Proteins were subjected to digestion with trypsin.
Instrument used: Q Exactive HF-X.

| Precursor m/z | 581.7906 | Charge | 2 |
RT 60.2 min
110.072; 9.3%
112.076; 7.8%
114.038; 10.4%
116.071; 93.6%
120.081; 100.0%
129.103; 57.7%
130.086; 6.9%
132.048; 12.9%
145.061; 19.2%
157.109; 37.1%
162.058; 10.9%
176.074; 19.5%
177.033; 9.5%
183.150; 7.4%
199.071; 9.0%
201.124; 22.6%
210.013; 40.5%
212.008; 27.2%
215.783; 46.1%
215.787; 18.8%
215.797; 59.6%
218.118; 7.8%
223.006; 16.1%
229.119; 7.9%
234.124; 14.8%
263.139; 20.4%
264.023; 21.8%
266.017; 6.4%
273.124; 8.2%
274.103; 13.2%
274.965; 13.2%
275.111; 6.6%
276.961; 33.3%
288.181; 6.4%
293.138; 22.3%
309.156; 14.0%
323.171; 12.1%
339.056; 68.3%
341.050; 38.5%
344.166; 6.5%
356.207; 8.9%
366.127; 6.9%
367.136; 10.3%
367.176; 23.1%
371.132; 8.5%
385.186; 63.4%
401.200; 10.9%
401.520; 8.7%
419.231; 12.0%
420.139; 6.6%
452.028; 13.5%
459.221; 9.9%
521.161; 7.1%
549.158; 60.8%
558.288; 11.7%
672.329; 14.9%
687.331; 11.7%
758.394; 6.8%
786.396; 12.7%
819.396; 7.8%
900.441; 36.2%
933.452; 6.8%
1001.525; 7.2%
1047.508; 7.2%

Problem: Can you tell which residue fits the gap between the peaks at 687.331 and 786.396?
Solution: Delta = 99.065; match: valine (V) (residue mass 99.068).

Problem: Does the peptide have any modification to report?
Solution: Modifications to report: none.

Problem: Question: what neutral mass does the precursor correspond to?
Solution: Result 1161.567 Da; calc: (m/z − 1.00728) × 2.

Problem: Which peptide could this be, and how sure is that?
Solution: VEKSGGEVNFP [0.99]

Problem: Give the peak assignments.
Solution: 120.08 [imm. F]; 116.07 [y1]; 385.19 [b8-17^2]; 900.44 [b9]; 201.12 [a2]; 263.14 [y2]; 786.40 [b8]; 558.29 [b6]; 687.33 [b7]; 459.22 [y4-17]; 229.12 [b2]; 1047.51 [b10]; 344.17 [b7^2]

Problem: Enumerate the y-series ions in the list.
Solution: y1 and y2.

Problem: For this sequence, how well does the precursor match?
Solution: With a calculated m/z of 581.7906, the error comes to 0.0 ppm.

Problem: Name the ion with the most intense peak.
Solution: m/z 120.081 represents imm. F, namely the immonium ion of phenylalanine.